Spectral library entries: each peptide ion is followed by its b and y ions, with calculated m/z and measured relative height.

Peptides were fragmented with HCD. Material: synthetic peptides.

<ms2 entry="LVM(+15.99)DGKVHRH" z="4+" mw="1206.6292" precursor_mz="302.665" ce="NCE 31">
<mz>156.077 156.593 213.160 225.122 245.145 274.656 312.178 338.704 367.214 424.728 449.237 498.246 548.305 676.400 733.422 848.449</mz>
<intensity>72 2 5 28 13 24 75 12 79 45 100 39 69 6 14 4</intensity>
<ann>"y1" "y2++" "b2" "y3++" "y6+++" "y4++" "y2" "y5++" "y6++" "y7++" "y3" "y8++" "y4" "y5" "y6" "y7"</ann>
</ms2>

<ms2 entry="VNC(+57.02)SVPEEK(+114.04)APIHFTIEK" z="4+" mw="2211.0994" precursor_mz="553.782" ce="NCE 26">
<mz>147.113 214.119 276.155 374.149 387.711 433.247 461.181 476.261 490.287 492.779 528.298 551.626 560.250 584.649 613.660 637.356 646.324 649.367 667.003 705.018 713.888 774.414 778.409 826.936 876.470 919.986 984.551 1055.588</mz>
<intensity>3 12 1 5 3 2 10 2 2 5 6 100 9 4 1 5 1 9 25 12 10 3 10 92 6 9 5 1</intensity>
<ann>"y1" "b2" "y2" "b3" "y6++" "y10+++" "b4" "y11+++" "y4" "y8++" "y9++" "y13+++" "b5" "y14+++" "y15+++" "y5" "b16+++" "y10++" "y16+++" "y17+++" "y11++" "y6" "y12++" "y13++" "y14++" "y15++" "y8" "y9"</ann>
</ms2>

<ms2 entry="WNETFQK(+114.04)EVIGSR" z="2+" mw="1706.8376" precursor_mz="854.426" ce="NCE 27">
<mz>175.119 262.151 301.130 319.172 430.172 432.257 515.786 531.220 531.325 589.320 639.844 660.367 678.288 695.344 704.365 761.386 806.347 902.505 1030.564 1048.485 1177.632 1276.596 1278.680 1389.680 1407.723 1521.766 1533.733</mz>
<intensity>11 8 34 100 26 54 3 16 29 6 7 45 6 14 28 27 10 57 64 10 68 12 68 23 41 9 7</intensity>
<ann>"y1" "y2" "b2" "y3" "b3" "y4" "y8++" "b4" "y5" "y9++" "y10++" "y6" "b5" "b10++" "y11++" "y12++" "b6" "y7" "y8" "b7" "y9" "b9" "y10" "b10" "y11" "y12" "b12"</ann>
</ms2>

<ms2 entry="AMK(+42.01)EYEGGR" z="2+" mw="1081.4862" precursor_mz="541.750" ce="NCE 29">
<mz>175.119 203.085 232.140 289.162 373.190 418.204 440.712 502.233 506.232 581.268 710.310 880.416 1011.456</mz>
<intensity>3 13 1 23 31 21 53 6 24 70 100 86 1</intensity>
<ann>"y1" "b2" "y2" "y3" "b3" "y4" "y7++" "b4" "y8++" "y5" "y6" "y7" "y8"</ann>
</ms2>

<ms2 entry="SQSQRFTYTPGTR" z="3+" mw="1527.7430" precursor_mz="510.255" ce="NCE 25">
<mz>215.624 216.098 266.148 303.130 333.188 418.206 430.241 499.738 531.289 549.788 550.262 587.290 613.817 657.333 694.352 721.363 734.358 795.400 835.406 998.469 1099.517</mz>
<intensity>11 16 3 1 2 3 44 3 12 3 5 1 7 100 9 1 1 3 5 4 3</intensity>
<ann>"y4++" "b2" "y5++" "b3" "y3" "b7++" "y4" "b8++" "y5" "y9++" "b9++" "b5" "y10++" "y11++" "y6" "y12++" "b6" "y7" "b7" "b8" "b9"</ann>
</ms2>

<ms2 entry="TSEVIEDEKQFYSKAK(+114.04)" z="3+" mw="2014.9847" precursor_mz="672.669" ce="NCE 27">
<mz>189.087 318.130 332.193 417.198 460.288 547.320 557.306 580.278 621.828 679.341 710.383 735.343 743.862 800.404 849.938 857.452 914.460 957.976 985.510 1159.548</mz>
<intensity>23 22 8 12 4 15 9 4 14 18 16 7 40 100 54 17 64 23 11 6</intensity>
<ann>"b2" "b3" "y2" "b4" "y3" "y4" "y8++" "b10++" "y9++" "y10++" "y5" "b12++" "y11++" "y12++" "y13++" "y6" "y14++" "y15++" "y7" "b10"</ann>
</ms2>

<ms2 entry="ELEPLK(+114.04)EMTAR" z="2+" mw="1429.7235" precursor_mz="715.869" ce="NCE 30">
<mz>175.119 243.134 246.156 347.204 372.177 425.216 478.244 481.758 530.284 582.313 594.806 607.287 849.425 962.509 1059.562 1188.604</mz>
<intensity>4 15 3 6 3 3 9 5 100 2 3 20 20 8 62 10</intensity>
<ann>"y1" "b2" "y2" "y3" "b3" "y6++" "y4" "y7++" "y8++" "b5" "y9++" "y5" "y6" "y7" "y8" "y9"</ann>
</ms2>

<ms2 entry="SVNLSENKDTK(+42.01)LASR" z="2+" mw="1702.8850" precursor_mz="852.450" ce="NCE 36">
<mz>175.119 187.108 262.151 301.151 333.188 414.235 446.272 480.777 537.799 602.320 616.378 645.836 702.378 717.425 759.400 832.452 960.547 1074.590 1203.633 1290.665 1403.749 1517.792</mz>
<intensity>20 52 13 100 30 10 20 3 14 3 16 23 13 85 20 64 29 50 49 99 14 14</intensity>
<ann>"y1" "b2" "y2" "b3" "y3" "b4" "y4" "y8++" "y9++" "y10++" "y5" "y11++" "y12++" "y6" "y13++" "y7" "y8" "y9" "y10" "y11" "y12" "y13"</ann>
</ms2>

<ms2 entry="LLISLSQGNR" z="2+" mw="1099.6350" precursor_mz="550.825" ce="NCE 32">
<mz>175.119 227.175 289.162 337.683 340.259 346.183 427.292 437.741 474.242 494.283 561.274 674.358 761.390 874.474 987.558</mz>
<intensity>11 86 2 2 6 9 7 7 10 1 51 29 100 80 6</intensity>
<ann>"y1" "b2" "y2" "y6++" "b3" "y3" "b4" "y8++" "y4" "y9++" "y5" "y6" "y7" "y8" "y9"</ann>
</ms2>

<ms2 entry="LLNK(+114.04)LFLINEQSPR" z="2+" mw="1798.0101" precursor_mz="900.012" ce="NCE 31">
<mz>175.119 227.175 272.172 341.218 359.204 487.262 583.356 616.305 696.440 729.907 730.348 786.928 843.432 956.516 1069.677 1103.584 1183.720 1216.668 1458.806 1572.849</mz>
<intensity>4 4 10 6 10 9 19 6 17 7 41 9 47 47 5 100 3 55 6 5</intensity>
<ann>"y1" "b2" "y2" "b3" "y3" "y4" "b4" "y5" "b5" "y11++" "y6" "y12++" "y7" "y8" "b8" "y9" "b9" "y10" "y11" "y12"</ann>
</ms2>